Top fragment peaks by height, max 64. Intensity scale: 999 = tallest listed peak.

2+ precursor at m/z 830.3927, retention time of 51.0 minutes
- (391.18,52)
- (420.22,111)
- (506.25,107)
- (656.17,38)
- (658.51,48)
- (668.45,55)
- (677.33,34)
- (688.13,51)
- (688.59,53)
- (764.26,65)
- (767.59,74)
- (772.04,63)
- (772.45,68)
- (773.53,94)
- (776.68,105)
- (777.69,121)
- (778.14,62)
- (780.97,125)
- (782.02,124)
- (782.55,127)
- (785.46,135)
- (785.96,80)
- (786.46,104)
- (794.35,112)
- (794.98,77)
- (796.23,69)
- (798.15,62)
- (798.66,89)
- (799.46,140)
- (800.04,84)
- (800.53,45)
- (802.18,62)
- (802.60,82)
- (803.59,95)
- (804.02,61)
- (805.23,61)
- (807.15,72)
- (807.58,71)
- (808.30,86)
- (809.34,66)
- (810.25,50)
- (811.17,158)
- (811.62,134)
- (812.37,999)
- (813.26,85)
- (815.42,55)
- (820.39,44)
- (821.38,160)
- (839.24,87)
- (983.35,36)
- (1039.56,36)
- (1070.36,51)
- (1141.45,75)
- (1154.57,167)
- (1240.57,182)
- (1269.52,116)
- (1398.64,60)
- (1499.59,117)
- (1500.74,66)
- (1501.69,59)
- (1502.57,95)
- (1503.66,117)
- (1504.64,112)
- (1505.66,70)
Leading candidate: (tmtpro)-DVASSAGFDDESR
ID confidence: 0.99
Modifications: a TMTpro tag on the N-terminus; Share of listed intensity explained: 20%; Protein's organism: Streptomyces formicae; Residues the ladder does not order: S5-F8, S12-R13
Assigned peaks:
- (391.18,52) = y3
- (420.22,111) = b1
- (506.25,107) = y4
- (656.17,38) = n/a
- (658.51,48) = n/a
- (668.45,55) = n/a
- (677.33,34) = b4
- (688.13,51) = n/a
- (688.59,53) = n/a
- (764.26,65) = n/a
- (767.59,74) = n/a
- (772.04,63) = n/a
- (772.45,68) = n/a
- (773.53,94) = n/a
- (776.68,105) = n/a
- (777.69,121) = n/a
- (778.14,62) = n/a
- (780.97,125) = n/a
- (782.02,124) = n/a
- (782.55,127) = n/a
- (785.46,135) = n/a
- (785.96,80) = n/a
- (786.46,104) = n/a
- (794.35,112) = n/a
- (794.98,77) = n/a
- (796.23,69) = n/a
- (798.15,62) = n/a
- (798.66,89) = n/a
- (799.46,140) = n/a
- (800.04,84) = n/a
- (800.53,45) = n/a
- (802.18,62) = n/a
- (802.60,82) = n/a
- (803.59,95) = n/a
- (804.02,61) = n/a
- (805.23,61) = n/a
- (807.15,72) = n/a
- (807.58,71) = n/a
- (808.30,86) = y7-17
- (809.34,66) = n/a
- (810.25,50) = n/a
- (811.17,158) = n/a
- (811.62,134) = n/a
- (812.37,999) = n/a
- (813.26,85) = n/a
- (815.42,55) = n/a
- (820.39,44) = n/a
- (821.38,160) = p-18(2+)
- (839.24,87) = n/a
- (983.35,36) = y9
- (1039.56,36) = b8
- (1070.36,51) = y10
- (1141.45,75) = y11
- (1154.57,167) = b9
- (1240.57,182) = y12
- (1269.52,116) = b10
- (1398.64,60) = b11
- (1499.59,117) = n/a
- (1500.74,66) = n/a
- (1501.69,59) = n/a
- (1502.57,95) = n/a
- (1503.66,117) = n/a
- (1504.64,112) = n/a
- (1505.66,70) = n/a

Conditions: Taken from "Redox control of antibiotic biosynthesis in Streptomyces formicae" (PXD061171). The biological material was derived from Streptomyces formicae. Protease for the digest: trypsin. Recorded with CID fragmentation (instrument: Orbitrap Eclipse). The fragment scans are low resolution (about ±0.5 m/z).